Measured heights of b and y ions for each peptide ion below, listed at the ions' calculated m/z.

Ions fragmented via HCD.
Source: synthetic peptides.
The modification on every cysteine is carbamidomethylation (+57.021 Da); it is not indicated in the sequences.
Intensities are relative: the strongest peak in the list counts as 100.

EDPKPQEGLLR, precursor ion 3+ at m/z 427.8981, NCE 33
(144.605, 1) "y2^2"
(175.119, 37) "y1"
(201.147, 1) "y3^2"
(229.658, 1) "y4^2"
(245.077, 4) "b2"
(288.203, 36) "y2"
(401.287, 12) "y3"
(406.735, 24) "y7^2"
(458.309, 61) "y4"
(470.782, 13) "y8^2"
(519.309, 4) "y9^2"
(587.351, 31) "y5"
(715.410, 12) "y6"
(812.462, 100) "y7"
(940.557, 2) "y8"

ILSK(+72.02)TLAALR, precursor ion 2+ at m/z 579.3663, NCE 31
(175.119, 59) "y1"
(227.175, 46) "b2"
(288.203, 5) "y2"
(314.207, 6) "b3"
(359.240, 22) "y3"
(400.250, 3) "b7^2"
(422.766, 6) "y7^2"
(430.277, 30) "y4"
(466.282, 11) "y8^2"
(522.824, 2) "y9^2"
(543.361, 22) "y5"
(644.409, 52) "y6"
(844.525, 15) "y7"
(931.557, 100) "y8"
(1044.641, 16) "y9"

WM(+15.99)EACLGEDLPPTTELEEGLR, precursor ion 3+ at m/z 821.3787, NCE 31
(175.119, 5) "y1"
(345.224, 3) "y3"
(474.267, 4) "y4"
(534.202, 3) "b4"
(572.796, 9) "y10^2"
(603.310, 3) "y5"
(621.322, 100) "y11^2"
(716.394, 5) "y6"
(845.436, 9) "y7"
(864.338, 4) "b7"
(946.484, 2) "y8"
(1047.532, 25) "y9"
(1144.584, 23) "y10"
(1241.637, 15) "y11"
(1354.721, 1) "y12"
(1469.748, 3) "y13"
(1598.791, 1) "y14"

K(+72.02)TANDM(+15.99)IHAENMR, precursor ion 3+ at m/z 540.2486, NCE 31
(175.119, 77) "y1"
(187.108, 31) "b3^2"
(244.129, 5) "b4^2"
(275.126, 2) "y4^2"
(302.171, 59) "b2"
(306.159, 6) "y2"
(373.208, 19) "b3"
(375.160, 2) "b6^2"
(379.174, 47) "y6^2"
(420.202, 42) "y3"
(431.702, 5) "b7^2"
(487.251, 4) "b4"
(500.232, 10) "b8^2"
(509.234, 15) "y8^2"
(535.750, 5) "b9^2"
(549.245, 45) "y4"
(566.747, 8) "y9^2"
(602.278, 6) "b5"
(620.282, 100) "y5"
(623.769, 13) "y10^2"
(659.287, 33) "y11^2"
(709.811, 11) "y12^2"
(749.313, 5) "b6"
(757.341, 85) "y6"
(862.398, 1) "b7"
(870.425, 15) "y7"
(999.456, 3) "b8"
(1017.460, 1) "y8"
(1070.494, 3) "b9"

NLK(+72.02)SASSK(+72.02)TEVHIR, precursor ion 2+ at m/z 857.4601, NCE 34
(175.119, 17) "y1"
(228.134, 10) "b2"
(288.203, 9) "y2"
(425.262, 23) "y3"
(428.250, 48) "b3"
(515.282, 4) "b4"
(524.330, 16) "y4"
(653.373, 10) "y5"
(743.897, 7) "y12^2"
(754.421, 17) "y6"
(954.537, 12) "y7"
(960.500, 2) "b8"
(1041.569, 29) "y8"
(1128.601, 51) "y9"
(1199.638, 33) "y10"
(1286.670, 100) "y11"
(1486.786, 22) "y12"

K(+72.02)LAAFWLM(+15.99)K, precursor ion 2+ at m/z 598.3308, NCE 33
(147.113, 34) "y1"
(294.148, 51) "y2"
(314.207, 55) "b2"
(385.245, 70) "b3"
(407.232, 41) "y3"
(456.282, 10) "b4"
(593.312, 16) "y4"
(740.380, 31) "y5"
(789.429, 11) "b6"
(811.417, 27) "y6"
(882.454, 100) "y7"
(902.513, 5) "b7"
(995.538, 25) "y8"